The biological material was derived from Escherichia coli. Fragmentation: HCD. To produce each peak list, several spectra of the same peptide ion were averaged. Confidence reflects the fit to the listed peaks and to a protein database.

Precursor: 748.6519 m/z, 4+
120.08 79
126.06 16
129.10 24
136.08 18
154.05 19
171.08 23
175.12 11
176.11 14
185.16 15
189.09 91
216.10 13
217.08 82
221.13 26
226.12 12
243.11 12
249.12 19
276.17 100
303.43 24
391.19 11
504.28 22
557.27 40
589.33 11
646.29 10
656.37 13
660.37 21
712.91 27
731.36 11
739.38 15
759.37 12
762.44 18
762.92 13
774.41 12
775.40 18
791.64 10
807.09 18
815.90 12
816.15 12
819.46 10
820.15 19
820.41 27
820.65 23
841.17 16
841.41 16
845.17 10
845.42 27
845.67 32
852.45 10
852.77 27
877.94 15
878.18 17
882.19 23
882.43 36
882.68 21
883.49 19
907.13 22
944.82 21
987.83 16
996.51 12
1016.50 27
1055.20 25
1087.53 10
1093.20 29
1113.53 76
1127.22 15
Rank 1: ALVKEGKTGQAVELVNQLPQELNDNQR (highly likely)
PTMs: none
Chemical formula: C127H215N39O44
Labelled peaks: y1+ 175.12, y9++ 557.27, b17+++ 589.33, y5+ 646.29, b13++ 656.37, b14++ 712.91, y6+ 759.37, b15++ 762.44, y13-H2O++ 775.40, b16++ 819.46, b17++ 883.49, y9+ 1113.53